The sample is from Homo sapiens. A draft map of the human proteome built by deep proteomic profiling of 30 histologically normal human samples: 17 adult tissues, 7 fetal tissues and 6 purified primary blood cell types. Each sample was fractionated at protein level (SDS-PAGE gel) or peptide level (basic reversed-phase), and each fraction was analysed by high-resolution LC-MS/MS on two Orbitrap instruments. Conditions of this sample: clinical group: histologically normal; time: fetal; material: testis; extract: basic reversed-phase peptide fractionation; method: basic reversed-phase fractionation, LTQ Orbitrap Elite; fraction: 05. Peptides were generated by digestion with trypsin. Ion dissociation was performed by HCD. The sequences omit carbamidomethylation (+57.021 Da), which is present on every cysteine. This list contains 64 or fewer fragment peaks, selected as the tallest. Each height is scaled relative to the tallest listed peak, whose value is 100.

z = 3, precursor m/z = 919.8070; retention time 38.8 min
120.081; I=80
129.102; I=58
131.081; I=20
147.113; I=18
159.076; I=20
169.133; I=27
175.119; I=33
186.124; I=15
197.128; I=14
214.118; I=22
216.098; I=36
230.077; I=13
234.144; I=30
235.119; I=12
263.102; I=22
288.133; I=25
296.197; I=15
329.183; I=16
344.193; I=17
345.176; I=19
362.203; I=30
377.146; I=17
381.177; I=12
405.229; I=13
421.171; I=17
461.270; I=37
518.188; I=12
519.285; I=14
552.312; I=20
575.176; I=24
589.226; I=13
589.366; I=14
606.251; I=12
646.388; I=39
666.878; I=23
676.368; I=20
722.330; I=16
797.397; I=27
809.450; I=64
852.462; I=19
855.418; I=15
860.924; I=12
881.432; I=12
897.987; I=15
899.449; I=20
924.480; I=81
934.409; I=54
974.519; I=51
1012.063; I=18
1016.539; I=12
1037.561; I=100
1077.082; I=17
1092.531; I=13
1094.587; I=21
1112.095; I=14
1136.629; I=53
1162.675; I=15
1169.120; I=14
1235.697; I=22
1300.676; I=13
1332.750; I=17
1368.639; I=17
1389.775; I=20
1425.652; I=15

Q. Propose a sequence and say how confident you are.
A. GTFDNAETKKEFGPVVIDYGKVQSK, 0.99

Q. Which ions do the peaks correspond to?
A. y9+ at 1037.561, y8+ at 924.480, Imm-F at 120.081, y7+ at 809.450, y1-H2O+ at 129.102, y10+ at 1136.629, y6+ at 646.388, y4+ at 461.270, int(QS) at 216.098, y2+ at 234.144, y3+ at 362.203, int(PV-CO) at 169.133, b3-H2O+ at 288.133, y12++ at 666.878, int(FD) at 263.102, y11+ at 1235.697, a2+ at 131.081, y13+ at 1389.775, b2+ at 159.076, y3-NH3+ at 345.176, y1+ at 147.113, y18++ at 1012.063, b4+ at 421.171, y3-H2O+ at 344.193, int(FDN) at 377.146, y12+ at 1332.750, b12+ at 1368.639, int(PVV) at 296.197, int(GK) at 186.124, b13+ at 1425.652, y21++ at 1169.120, y5+ at 589.366, y9++ at 519.285, int(PV) at 197.128, y20++ at 1112.095, b10+ at 1092.531, b6-NH3+ at 589.226, y7++ at 405.229, int(DN) at 230.077, b6+ at 606.251, b5-NH3+ at 518.188, b16++ at 860.924